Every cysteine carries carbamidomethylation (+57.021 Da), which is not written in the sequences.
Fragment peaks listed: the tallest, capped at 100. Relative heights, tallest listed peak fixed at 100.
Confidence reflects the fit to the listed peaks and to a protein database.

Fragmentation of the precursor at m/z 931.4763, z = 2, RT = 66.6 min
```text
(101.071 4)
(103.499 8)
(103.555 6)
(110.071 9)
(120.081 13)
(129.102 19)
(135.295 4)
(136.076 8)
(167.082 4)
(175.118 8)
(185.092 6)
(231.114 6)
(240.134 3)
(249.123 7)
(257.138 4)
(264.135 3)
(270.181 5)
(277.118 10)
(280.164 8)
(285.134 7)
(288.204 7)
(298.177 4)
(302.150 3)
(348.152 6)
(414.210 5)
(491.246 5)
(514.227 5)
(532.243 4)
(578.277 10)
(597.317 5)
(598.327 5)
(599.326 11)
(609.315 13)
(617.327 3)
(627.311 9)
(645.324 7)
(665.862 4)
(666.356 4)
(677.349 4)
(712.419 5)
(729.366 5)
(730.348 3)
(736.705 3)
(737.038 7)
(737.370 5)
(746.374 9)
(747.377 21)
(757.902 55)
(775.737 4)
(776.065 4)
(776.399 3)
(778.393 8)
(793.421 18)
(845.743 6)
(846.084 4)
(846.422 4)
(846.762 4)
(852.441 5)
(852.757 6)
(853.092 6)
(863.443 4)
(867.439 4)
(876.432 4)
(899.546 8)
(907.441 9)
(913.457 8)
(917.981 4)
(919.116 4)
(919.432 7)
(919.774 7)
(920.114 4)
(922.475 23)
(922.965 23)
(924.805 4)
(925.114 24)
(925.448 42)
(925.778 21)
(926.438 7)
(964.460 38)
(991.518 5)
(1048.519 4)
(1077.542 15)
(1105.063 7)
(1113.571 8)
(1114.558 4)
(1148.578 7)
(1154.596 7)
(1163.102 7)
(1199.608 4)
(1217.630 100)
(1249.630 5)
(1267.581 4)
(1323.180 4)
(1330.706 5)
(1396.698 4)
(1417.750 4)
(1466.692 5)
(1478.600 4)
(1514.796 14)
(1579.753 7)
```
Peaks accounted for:
m/z 175.118: y1 +R
m/z 863.443: y7
m/z 991.518: y8 +K
m/z 1217.630: y10 +PE
m/z 609.315: y10++
m/z 1330.706: y11 +I
m/z 665.862: y11++
m/z 1417.750: y12 +S
m/z 1514.796: y13 +P
m/z 757.902: y13++
m/z 793.421: y14++ +A
m/z 277.118: b2 +EF
m/z 348.152: b3 +A
m/z 532.243: b5 +PS
m/z 645.324: b6 +I
m/z 1113.571: b10
m/z 737.370: b13++ +ISC
m/z 846.422: y7-NH3
m/z 1199.608: y10-H2O
m/z 514.227: b5-H2O
m/z 627.311: b6-H2O
m/z 491.246: b9-H2O++
m/z 249.123: a2
m/z 617.327: a6
m/z 922.475: prec-H2O++
m/z 922.965: prec-NH3++
m/z 280.164: int PSI-H2O
m/z 298.177: int PSI
m/z 120.081: immonium F
Hits:
1. EFAPSIPEKNISCLTR, 0.99
Mods: only the fixed ones | Monoisotopic mass: 1860.9404 Da | Precursor error: -1.3 ppm | Bond coverage: 10 of 15 | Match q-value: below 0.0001 | Observed mass: 1860.938 Da | Order not fixed by the main ion series: E1-F2, P7-E8, I11-C13, L14-T15
Likely interfering peptide: QYAQKPKPSEGNPQKEGTGSIVFTAIGETVSSAGEK/4 at m/z 930.97, with y6 578.277, y7 677.349, y8 778.393, y9 907.441, y10 964.460, y11 1077.542, y12 1148.578, y13 1249.630, y14 1396.698

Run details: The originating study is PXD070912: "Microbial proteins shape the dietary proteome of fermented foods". Sample conditions: material: tempeh; extract: SDS lysate, S-Trap tryptic peptides. The enzyme used for digestion was trypsin. The spectra come from Orbitrap Exploris 480, and fragmentation was by HCD.